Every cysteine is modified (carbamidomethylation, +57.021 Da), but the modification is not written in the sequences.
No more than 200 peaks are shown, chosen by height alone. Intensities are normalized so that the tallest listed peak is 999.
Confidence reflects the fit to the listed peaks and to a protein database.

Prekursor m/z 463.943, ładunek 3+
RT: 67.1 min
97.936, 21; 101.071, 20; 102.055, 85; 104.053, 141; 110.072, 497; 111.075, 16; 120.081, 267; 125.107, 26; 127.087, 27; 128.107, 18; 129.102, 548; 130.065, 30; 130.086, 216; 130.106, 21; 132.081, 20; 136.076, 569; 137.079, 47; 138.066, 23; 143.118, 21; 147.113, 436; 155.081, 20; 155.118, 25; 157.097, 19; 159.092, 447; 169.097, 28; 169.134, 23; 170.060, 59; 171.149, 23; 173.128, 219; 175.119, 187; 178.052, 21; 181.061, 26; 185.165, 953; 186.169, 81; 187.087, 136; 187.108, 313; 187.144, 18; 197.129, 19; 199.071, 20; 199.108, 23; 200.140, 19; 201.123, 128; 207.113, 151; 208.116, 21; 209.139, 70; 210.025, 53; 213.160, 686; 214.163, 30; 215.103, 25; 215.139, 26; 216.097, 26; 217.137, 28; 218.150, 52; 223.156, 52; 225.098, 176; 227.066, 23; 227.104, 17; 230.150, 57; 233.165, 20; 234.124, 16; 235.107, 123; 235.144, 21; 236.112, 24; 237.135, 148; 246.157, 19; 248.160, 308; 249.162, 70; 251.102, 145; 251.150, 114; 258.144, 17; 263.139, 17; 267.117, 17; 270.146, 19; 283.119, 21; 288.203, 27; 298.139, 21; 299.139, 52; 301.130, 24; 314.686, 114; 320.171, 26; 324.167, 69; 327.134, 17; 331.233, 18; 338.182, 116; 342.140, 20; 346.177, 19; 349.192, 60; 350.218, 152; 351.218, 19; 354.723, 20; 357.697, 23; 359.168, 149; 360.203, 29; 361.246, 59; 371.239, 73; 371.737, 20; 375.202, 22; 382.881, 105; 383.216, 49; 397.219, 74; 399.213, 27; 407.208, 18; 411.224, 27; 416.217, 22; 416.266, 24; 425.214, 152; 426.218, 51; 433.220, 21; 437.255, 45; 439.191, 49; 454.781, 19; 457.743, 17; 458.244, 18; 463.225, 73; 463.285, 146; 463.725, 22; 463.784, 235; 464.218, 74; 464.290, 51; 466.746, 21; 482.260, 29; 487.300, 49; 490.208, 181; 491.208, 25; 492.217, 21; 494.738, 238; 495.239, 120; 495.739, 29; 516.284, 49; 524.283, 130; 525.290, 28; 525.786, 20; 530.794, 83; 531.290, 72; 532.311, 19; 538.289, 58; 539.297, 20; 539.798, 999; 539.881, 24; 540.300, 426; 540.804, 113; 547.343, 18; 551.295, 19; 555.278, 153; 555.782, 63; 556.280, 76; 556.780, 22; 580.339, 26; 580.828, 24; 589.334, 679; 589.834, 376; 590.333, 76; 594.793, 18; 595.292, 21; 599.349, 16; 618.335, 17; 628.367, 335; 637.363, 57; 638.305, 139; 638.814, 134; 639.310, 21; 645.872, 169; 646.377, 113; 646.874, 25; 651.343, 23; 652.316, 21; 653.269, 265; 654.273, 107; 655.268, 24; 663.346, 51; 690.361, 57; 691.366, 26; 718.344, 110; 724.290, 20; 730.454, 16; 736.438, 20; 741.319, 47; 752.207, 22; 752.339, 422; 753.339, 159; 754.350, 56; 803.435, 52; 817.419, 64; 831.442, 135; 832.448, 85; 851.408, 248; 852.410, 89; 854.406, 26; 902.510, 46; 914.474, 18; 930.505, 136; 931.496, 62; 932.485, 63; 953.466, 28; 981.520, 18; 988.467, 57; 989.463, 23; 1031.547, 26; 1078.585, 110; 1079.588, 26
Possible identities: {"VLVPYRDSVLTK": "99%"}
Modifications: none
Calculated mass: 1388.8028 Da
Backbone bonds with an ion: 8 of 11
Protein match: Kinesin-like protein 6 (NEMVEDRAFT_v1g245960, A7SL10)
Protein positions: 304-315
Species: Nematostella vectensis
Neutral mass: 1388.807 Da
Matched peaks: y1-H2O (129.102); y1-NH3 (130.086); y1-H2O iso1 (130.106); imm(Y) (136.076); imm(Y) iso1 (137.079); y1 (147.113); a2 (185.165); a2 iso1 (186.169); b2 (213.160); b2 iso1 (214.163); y2-H2O (230.150); y2 (248.160); y2 iso1 (249.162); internal-RDS (359.168); y9+++ (360.203); y3 (361.246); y9-H2O++ (530.794); y9++ (539.798); y9++ iso1 (540.300); y9++ iso2 (540.804); y5 (547.343); y10++ (589.334); y10++ iso1 (589.834); y10++ iso2 (590.333); y11-NH3++ (637.363); y11++ (645.872); y11++ iso1 (646.377); y11++ iso2 (646.874); a8 (902.510); b8 (930.505); y9 (1078.585); y9 iso1 (1079.588)

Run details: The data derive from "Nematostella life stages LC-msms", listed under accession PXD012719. Organism: Nematostella vectensis. The digesting enzyme was trypsin. Instrument = Q Exactive; fragmentation = HCD.